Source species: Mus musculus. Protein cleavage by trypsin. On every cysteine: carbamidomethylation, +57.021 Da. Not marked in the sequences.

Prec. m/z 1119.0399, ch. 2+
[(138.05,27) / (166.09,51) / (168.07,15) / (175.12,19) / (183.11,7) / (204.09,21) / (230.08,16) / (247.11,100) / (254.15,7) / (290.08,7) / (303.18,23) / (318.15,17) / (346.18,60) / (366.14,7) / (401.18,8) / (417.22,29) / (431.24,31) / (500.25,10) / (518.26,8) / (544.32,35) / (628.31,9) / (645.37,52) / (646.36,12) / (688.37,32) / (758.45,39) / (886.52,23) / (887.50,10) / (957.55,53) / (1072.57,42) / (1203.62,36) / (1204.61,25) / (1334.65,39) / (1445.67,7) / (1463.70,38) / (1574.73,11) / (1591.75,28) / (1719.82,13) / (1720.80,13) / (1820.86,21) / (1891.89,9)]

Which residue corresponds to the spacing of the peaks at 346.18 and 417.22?
A residue mass of 71.04, that of alanine (A), matches the observed gap of 71.04.

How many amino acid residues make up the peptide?
It contains 19 residues.

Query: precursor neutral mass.
Result 2236.065 Da; calc: (m/z − 1.00728) × 2.

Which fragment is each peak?
y1 +R (175.12) | y2 +Q (303.18) | y3 +Q (431.24) | y4 +L (544.32) | y5 +T (645.37) | y6 +L (758.45) | y7 +Q (886.52) | y8 +A (957.55) | y9 +D (1072.57) | y10 +M (1203.62) | y11 +M (1334.65) | y12 +E (1463.70) | y13 +Q (1591.75) | y14 +Q (1719.82) | y15 +T (1820.86) | y16 +A (1891.89) | b2 +VM(ox) (247.11) | b3 +V (346.18) | b4 +A (417.22) | b5 +T (518.26) | y12-H2O (1445.67) | b2-CH4SO (183.11) | b5-H2O (500.25) | b6-H2O (628.31) | int(M(ox)VA) (318.15)

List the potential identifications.
VM(ox)VATQQEMMDAQLTLQQR
Assignment confidence: almost certain, 99%

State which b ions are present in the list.
b2, b3, b4 and b5.